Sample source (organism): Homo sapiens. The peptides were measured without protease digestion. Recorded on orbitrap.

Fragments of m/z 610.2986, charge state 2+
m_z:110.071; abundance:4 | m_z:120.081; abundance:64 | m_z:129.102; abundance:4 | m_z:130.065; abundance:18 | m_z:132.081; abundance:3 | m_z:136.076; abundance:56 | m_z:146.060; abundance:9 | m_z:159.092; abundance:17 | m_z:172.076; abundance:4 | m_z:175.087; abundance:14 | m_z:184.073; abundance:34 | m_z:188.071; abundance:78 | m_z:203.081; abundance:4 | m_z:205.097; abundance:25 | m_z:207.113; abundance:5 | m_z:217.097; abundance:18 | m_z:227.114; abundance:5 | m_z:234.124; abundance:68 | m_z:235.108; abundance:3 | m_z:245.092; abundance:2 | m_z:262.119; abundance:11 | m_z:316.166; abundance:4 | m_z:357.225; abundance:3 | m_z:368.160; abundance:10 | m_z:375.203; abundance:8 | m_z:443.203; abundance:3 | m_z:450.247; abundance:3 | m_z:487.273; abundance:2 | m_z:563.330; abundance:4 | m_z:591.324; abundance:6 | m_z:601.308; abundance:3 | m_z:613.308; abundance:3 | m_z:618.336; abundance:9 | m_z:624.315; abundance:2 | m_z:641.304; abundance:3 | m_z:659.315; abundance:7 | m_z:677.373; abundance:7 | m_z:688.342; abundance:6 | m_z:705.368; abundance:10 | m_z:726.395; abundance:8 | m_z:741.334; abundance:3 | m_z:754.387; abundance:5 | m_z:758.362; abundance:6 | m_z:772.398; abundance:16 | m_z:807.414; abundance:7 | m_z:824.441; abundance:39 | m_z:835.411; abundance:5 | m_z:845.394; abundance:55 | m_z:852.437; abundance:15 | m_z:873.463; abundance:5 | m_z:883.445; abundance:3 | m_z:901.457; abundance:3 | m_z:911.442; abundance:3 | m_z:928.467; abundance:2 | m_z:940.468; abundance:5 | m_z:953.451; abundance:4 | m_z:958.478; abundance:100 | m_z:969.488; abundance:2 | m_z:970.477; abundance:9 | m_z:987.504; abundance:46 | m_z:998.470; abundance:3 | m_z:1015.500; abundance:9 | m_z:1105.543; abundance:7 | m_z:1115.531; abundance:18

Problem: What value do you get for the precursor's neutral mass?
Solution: 1218.583 Da, where the mass equals 2 times (m/z − 1.00728).

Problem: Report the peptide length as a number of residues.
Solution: Residue count: 9.

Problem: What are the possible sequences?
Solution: NFLSRSFYW 99%

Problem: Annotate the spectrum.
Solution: imm F at 120.081, imm Y at 136.076, imm W at 159.092, y1 at 205.097, SF-CO internal at 207.113, SF-H2O internal at 217.097, a2 at 234.124, SF internal at 235.108, b2-NH3 at 245.092, b2 at 262.119, LSR internal at 357.225, y2 at 368.160, b3 at 375.203, b5-NH3 at 601.308, b5 at 618.336, a6 at 677.373, b6-NH3 at 688.342, b6 at 705.368, y5-NH3 at 741.334, y5 at 758.362, a7 at 824.441, b7-NH3 at 835.411, y6 at 845.394, b7 at 852.437, y7-H2O at 940.468, y7 at 958.478, a8 at 987.504, b8-NH3 at 998.470, b8 at 1015.500, y8 at 1105.543